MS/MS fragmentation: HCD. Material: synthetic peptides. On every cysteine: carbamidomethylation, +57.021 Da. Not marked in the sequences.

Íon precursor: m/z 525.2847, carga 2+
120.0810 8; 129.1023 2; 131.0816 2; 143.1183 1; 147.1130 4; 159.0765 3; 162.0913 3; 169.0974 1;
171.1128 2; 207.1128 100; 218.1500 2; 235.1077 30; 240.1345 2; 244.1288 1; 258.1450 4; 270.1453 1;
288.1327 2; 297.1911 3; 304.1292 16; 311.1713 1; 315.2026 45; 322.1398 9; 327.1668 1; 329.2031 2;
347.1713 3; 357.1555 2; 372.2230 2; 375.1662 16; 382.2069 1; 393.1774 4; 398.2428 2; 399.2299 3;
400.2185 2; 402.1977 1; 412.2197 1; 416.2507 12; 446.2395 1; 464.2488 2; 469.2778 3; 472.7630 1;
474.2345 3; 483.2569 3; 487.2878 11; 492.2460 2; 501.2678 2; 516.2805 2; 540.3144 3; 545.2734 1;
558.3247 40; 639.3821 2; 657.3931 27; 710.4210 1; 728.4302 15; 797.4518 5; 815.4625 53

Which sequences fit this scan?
{"SFSAVAATPAK": 0.99}

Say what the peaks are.
  147.1130 y1 +K
  218.1500 y2 +A
  315.2026 y3 +P
  416.2507 y4 +T
  487.2878 y5 +A
  558.3247 y6 +A
  657.3931 y7 +V
  329.2031 y7²⁺
  728.4302 y8 +A
  815.4625 y9 +S
  235.1077 b2 +SF
  322.1398 b3 +S
  393.1774 b4 +A
  492.2460 b5 +V
  129.1023 y1-H2O
  297.1911 y3-H2O
  398.2428 y4-H2O
  469.2778 y5-H2O
  540.3144 y6-H2O
  639.3821 y7-H2O
  710.4210 y8-H2O
  797.4518 y9-H2O
  472.7630 y10-H2O²⁺
  304.1292 b3-H2O
  375.1662 b4-H2O
  474.2345 b5-H2O
  545.2734 b6-H2O
  207.1128 a2
  464.2488 a5
  516.2805 precursor-H2O²⁺
  131.0816 internal-SA-CO
  143.1183 internal-AV-CO
  159.0765 internal-SA
  169.0974 internal-PA
  171.1128 internal-AV
  240.1345 internal-SAV-H2O
  244.1288 internal-AAT
  258.1450 internal-SAV
  270.1453 internal-ATP
  120.0810 imm. F

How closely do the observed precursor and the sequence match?
Theoretical m/z 525.2849; mass error -0.4 ppm.